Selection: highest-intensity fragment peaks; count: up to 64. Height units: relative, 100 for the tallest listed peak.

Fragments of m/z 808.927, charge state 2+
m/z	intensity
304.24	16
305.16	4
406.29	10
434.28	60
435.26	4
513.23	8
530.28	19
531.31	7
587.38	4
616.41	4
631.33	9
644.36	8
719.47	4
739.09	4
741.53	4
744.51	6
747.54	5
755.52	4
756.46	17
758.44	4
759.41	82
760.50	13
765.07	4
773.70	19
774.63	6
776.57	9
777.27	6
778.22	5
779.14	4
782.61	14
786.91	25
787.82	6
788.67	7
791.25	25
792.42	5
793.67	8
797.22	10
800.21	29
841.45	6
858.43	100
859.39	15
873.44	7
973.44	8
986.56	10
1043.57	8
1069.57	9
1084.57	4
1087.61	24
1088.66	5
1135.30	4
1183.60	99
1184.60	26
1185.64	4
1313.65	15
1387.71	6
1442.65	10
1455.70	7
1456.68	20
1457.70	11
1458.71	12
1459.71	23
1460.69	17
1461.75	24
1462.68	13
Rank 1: (+304.21)-EPIDNLTPEER (high)
PTMs: a TMTpro tag on the N-terminus | Elemental formula: C63[13C]7H114N16[15N]2O25 | Theoretical neutral mass: 1615.8378 Da | Cleavages seen: 9 of 10 | From protein: RNA-binding protein 39 (RBM39, Q14498) | Protein positions: 140-150 | Organism: Homo sapiens | Stretches of unproven order: P8-E9
Identified fragments:
| m/z | ion |
|---|---|
| 304.24 | y2 |
| 406.29 | a1 |
| 434.28 | b1 |
| 435.26 | b1 iso1 |
| 513.23 | y4-NH3 or b2-H2O |
| 530.28 | y4 |
| 531.31 | b2 |
| 616.41 | a3 |
| 631.33 | y5 |
| 644.36 | b3 |
| 741.53 | b4-H2O |
| 744.51 | y6 |
| 759.41 | b4 |
| 760.50 | b4 iso1 |
| 800.21 | precursor-H2O^2 |
| 841.45 | y7-NH3 |
| 858.43 | y7 |
| 859.39 | y7 iso1 |
| 873.44 | b5 |
| 973.44 | y8 |
| 986.56 | b6 |
| 1069.57 | b7-H2O |
| 1087.61 | b7 |
| 1088.66 | b7 iso1 |
| 1183.60 | y10 |
| 1313.65 | b9 |
| 1442.65 | b10 |

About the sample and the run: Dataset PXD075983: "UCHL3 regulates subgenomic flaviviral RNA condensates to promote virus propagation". Organism of origin: Homo sapiens. The sample: strain: HEK293; material: streptavidin pulldown of cell lysate; extract: biotinylated proteins (BASU proximity labelling, streptavidin enrichment); mixed conditions: ZIKV sfRNA-BoxB or control RNA motif, Zika virus or mock infection. Digestion was done with trypsin. Fragment spectra were generated by CID and measured on Q Exactive HF. Expect fragment mass errors of up to 0.5 m/z.